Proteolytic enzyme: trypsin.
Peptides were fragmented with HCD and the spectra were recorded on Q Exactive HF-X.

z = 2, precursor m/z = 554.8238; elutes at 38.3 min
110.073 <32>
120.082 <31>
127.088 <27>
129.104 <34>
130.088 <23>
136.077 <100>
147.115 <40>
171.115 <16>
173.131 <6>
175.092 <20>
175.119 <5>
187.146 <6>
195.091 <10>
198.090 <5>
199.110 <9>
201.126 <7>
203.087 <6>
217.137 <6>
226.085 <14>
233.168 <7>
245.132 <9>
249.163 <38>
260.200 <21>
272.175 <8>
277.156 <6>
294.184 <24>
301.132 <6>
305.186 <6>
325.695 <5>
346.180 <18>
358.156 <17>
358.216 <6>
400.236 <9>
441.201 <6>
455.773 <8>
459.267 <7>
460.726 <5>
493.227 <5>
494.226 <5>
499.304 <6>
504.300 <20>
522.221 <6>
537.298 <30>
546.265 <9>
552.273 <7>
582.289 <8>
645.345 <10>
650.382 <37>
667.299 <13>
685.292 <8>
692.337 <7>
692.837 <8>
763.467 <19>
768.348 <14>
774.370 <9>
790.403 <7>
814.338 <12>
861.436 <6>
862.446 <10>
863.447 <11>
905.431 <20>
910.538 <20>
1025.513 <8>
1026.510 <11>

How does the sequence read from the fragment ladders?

For precursor m/z 554.8238 and charge 2+: neutral mass 1107.633 Da.

y series, C-terminal end first, starting from the mass of water plus a proton (19.018):
y1 175.119: +156.101 = R
y2 272.175: +97.056 = P
y3 400.236: +128.061 = Q
y4 537.298: +137.062 = H
y5 650.382: +113.084 = L/I
y6 763.467: +113.085 = L/I
y7 910.538: +147.071 = F
Whole peptide (MH+) minus the last y ion: 198.10 = a gap that may be P + T (this step gives no order)

For the b series, read from the N-terminus and start from a proton (1.007):
b2 199.110: +198.103 = a gap that may be P + T (this step gives no order)
b3 346.180: +147.070 = F
b4 459.267: +113.087 = L/I

That gives [198.103]FLLHQPR; these steps do not settle the rest. Mass does not tell L from I, so L stands for either.

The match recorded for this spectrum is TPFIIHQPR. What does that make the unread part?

- TP: calculated 198.100, observed 198.103
Calculated mass 1107.619 Da; observed 1107.633 Da.

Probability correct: 0.99
Annotated peaks: 110.073 is imm. H | 120.082 is imm. F | 171.115 is a2 | 175.119 is y1 | 199.110 is b2 | 272.175 is y2 | 325.695 is y5^2+ | 346.180 is b3 | 358.216 is PFI internal | 400.236 is y3 | 455.773 is y7^2+ | 459.267 is b4 | 504.300 is y8^2+ | 537.298 is y4 | 650.382 is y5 | 763.467 is y6 | 910.538 is y7